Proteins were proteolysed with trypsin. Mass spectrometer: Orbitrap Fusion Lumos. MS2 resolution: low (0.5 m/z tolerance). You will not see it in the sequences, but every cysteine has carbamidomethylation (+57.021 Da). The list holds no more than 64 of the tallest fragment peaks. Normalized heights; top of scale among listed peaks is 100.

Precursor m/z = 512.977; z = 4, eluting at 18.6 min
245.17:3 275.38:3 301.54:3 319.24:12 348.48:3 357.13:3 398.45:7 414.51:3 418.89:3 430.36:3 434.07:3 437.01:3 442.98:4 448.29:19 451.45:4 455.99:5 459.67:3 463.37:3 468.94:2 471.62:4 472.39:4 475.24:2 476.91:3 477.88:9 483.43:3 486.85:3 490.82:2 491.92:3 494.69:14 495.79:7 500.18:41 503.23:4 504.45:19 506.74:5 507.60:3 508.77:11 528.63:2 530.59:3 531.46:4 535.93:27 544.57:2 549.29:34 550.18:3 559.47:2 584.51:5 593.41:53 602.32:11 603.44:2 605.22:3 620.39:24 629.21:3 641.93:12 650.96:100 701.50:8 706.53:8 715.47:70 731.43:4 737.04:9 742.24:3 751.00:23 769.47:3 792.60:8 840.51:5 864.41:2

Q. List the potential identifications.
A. RAEREAGGGDADDEATEGSR (99%)

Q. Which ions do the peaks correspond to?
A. 319.24 -> y3; 448.29 -> y4; 549.29 -> y5; 620.39 -> y6; 864.41 -> y8; 500.18 -> b10(2+); 535.93 -> b11(2+); 593.41 -> b12(2+); 650.96 -> b13(2+); 715.47 -> b14(2+); 751.00 -> b15(2+); 245.17 -> y2-NH3; 731.43 -> y7-H2O; 641.93 -> b13-H2O(2+); 508.77 -> prec-H2O(4+); 550.18 -> y5 13C

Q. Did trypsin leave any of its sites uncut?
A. n = 2; after R1 and R4.